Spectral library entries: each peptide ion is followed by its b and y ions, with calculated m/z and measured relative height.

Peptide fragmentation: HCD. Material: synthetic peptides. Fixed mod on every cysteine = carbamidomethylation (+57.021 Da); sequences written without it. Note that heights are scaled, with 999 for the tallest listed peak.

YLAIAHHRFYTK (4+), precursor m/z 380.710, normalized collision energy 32
147.113 482 y1
248.160 284 y2
277.155 89 b2
330.175 217 y7³⁺
348.192 55 b3
353.854 110 y8³⁺
357.700 61 y5²⁺
391.549 77 y9³⁺
411.224 94 y3
415.228 73 y10³⁺
426.230 417 y6²⁺
494.759 873 y7²⁺
530.278 999 y8²⁺
558.292 171 y4
586.820 380 y9²⁺
622.338 397 y10²⁺
714.393 249 y5
851.452 808 y6
988.511 113 y7
1059.548 89 y8

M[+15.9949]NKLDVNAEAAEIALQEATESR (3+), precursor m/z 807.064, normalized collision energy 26
175.119 155 y1
262.151 329 y2
391.194 240 y3
451.724 113 b8²⁺
492.241 383 y4
516.245 340 b9²⁺
551.763 513 b10²⁺
559.296 56 y10²⁺
563.278 375 y5
587.282 448 b11²⁺
618.292 59 b5
651.803 999 b12²⁺
692.321 612 y6
694.854 70 y13²⁺
708.345 347 b13²⁺
717.360 137 b6
743.864 334 b14²⁺
794.894 38 y15²⁺
800.406 52 b15²⁺
820.380 946 y7
831.403 79 b7
864.435 46 b16²⁺
902.440 91 b8
928.957 139 b17²⁺
933.464 818 y8
1004.501 978 y9
1031.483 160 b9
1102.520 236 b10
1117.585 277 y10
1173.557 136 b11
1246.627 279 y11
1302.599 285 b12
1317.664 140 y12
1388.702 43 y13
1415.683 75 b13
1486.721 73 b14
1599.805 44 b15

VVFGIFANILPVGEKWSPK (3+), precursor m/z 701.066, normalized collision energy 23
199.144 231 b2
346.213 31 b3
403.234 46 b4
514.282 38 y9²⁺
516.318 58 b5
570.824 20 y10²⁺
663.386 14 b6
684.388 54 y12²⁺
719.906 132 y13²⁺
793.440 399 y14²⁺
831.436 20 y7
848.466 13 b8
849.983 93 y15²⁺
878.493 289 y16²⁺
930.504 9 y8
952.027 999 y17²⁺
961.551 14 b9
1001.562 28 y18²⁺
1027.557 87 y9
1140.641 22 y10

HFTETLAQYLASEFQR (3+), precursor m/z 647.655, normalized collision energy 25
175.119 104 y1
303.178 92 y2
365.182 101 b6²⁺
400.701 320 b7²⁺
425.725 73 y7²⁺
450.246 183 y3
464.730 184 b8²⁺
546.261 464 b9²⁺
579.289 165 y4
602.803 202 b10²⁺
666.321 596 y5
729.357 435 b6
737.358 999 y6
800.394 241 b7
850.442 405 y7
928.452 578 b8
1013.505 279 y8
1091.516 307 b9

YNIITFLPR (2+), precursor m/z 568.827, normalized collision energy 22
175.119 7 y1
272.172 188 y2
278.114 994 b2
317.190 3 y5²⁺
373.732 7 y6²⁺
385.256 120 y3
391.198 683 b3
430.274 41 y7²⁺
504.282 181 b4
532.324 255 y4
605.329 60 b5
633.372 999 y5
746.456 832 y6
752.398 28 b6
859.540 369 y7
865.482 26 b7
973.583 42 y8

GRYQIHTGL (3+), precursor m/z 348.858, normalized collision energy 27
132.102 973 y1
214.130 938 b2
378.201 793 b6²⁺
428.725 858 b7²⁺
457.236 999 b8²⁺
505.252 924 b4
618.336 899 b5

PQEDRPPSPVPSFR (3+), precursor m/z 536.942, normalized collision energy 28
175.119 41 y1
226.119 224 b2
253.640 46 y4²⁺
313.648 12 b5²⁺
322.187 4 y2
351.700 27 y6²⁺
355.161 35 b3
362.175 13 b6²⁺
409.219 6 y3
410.701 12 b7²⁺
443.743 4 y8²⁺
454.217 86 b8²⁺
470.188 13 b4
492.269 30 y9²⁺
502.743 29 b9²⁺
506.272 237 y4
552.278 110 b10²⁺
570.320 112 y10²⁺
600.804 4 b11²⁺
605.341 17 y5
626.289 12 b5
627.833 184 y11²⁺
644.320 10 b12²⁺
692.354 999 y12²⁺
702.393 87 y6
717.854 7 b13²⁺
756.384 793 y13²⁺
789.425 14 y7
886.478 10 y8
907.427 27 b8
983.531 34 y9
1103.548 12 b10

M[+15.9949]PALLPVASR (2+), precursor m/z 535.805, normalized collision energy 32
175.119 81 y1
245.095 241 b2
262.151 14 y2
265.158 92 y5²⁺
316.133 165 b3
321.700 10 y6²⁺
333.188 26 y3
429.217 133 b4
432.257 29 y4
462.287 73 y9²⁺
529.309 999 y5
542.301 48 b5
642.393 385 y6
755.477 420 y7
826.515 297 y8
923.567 207 y9

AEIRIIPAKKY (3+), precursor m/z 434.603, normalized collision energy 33
182.081 58 y1
201.087 149 b2
235.640 251 b4²⁺
292.182 59 b5²⁺
303.684 318 y5²⁺
310.176 384 y2
314.171 15 b3
348.724 5 b6²⁺
438.271 190 y3
470.272 999 b4
494.819 11 y8²⁺
509.308 159 y4
551.361 106 y9²⁺
583.356 970 b5
606.361 602 y5
615.882 48 y10²⁺
696.440 205 b6
719.445 9 y6
864.530 12 b8
992.625 16 b9

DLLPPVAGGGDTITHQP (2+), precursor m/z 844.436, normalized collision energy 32
116.071 117 y1
229.118 586 b2
244.129 97 y2
342.202 106 b3
381.188 113 y3
439.255 48 b4
482.236 67 y4
625.312 204 y13²⁺
673.839 999 y14²⁺
706.413 72 b7
730.381 40 y15²⁺
811.394 48 y7
868.416 54 y8
982.459 103 y10
1053.496 113 y11
1152.564 36 y12
1249.617 116 y13
1346.670 129 y14